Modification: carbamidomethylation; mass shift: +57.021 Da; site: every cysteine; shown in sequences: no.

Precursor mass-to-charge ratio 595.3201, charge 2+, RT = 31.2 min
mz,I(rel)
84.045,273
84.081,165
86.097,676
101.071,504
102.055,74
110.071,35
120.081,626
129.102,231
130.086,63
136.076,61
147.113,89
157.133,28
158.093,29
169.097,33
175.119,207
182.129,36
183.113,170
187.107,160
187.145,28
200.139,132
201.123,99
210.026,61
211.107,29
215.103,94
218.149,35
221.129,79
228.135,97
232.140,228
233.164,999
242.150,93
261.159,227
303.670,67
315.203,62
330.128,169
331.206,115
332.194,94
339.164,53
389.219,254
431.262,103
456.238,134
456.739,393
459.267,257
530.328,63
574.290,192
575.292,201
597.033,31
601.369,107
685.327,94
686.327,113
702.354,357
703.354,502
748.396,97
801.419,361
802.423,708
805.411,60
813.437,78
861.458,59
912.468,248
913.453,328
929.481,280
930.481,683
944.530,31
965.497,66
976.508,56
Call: FIQVQDQVGR (0.99)
Modified residues: none | Formula: C52H84N16O16 | Error: +0.4 ppm | Explained intensity: 51% | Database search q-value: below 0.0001 | Measured neutral mass: 1188.626 Da | Residues the ladder does not order: F1-I2
Matched peaks: 233.16 is a2 | 86.10 is immonium L/I | 120.08 is immonium F | 101.07 is immonium Q | 801.42 is y7 | 702.35 is y6 | 929.48 is y8 | 84.05 is immonium Q-NH3 | 459.27 is y4 | 389.22 is b3 | 232.14 is y2 | 261.16 is b2 | 175.12 is y1 | 574.29 is y5 | 456.24 is y8-H2O²⁺ | 200.14 is internal-QV-CO | 331.21 is y3 | 228.14 is internal-QV | 685.33 is y6-NH3 | 242.15 is internal-IQ | 158.09 is y1-NH3

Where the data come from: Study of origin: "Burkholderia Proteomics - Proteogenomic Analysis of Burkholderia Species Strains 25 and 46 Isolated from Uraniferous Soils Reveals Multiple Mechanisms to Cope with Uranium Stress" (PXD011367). Species sampled: Burkholderia sp. H5.7(2011). Conditions of this sample: strain: SRS-46; genome: SAMN08567954; material: cells; treatment: uranyl nitrate; dose: 1000 µM uranium; time: 1 day; medium: 4 M medium with 0.04% yeast extract. Peptides were produced with trypsin as the protease. Source instrument: Q Exactive.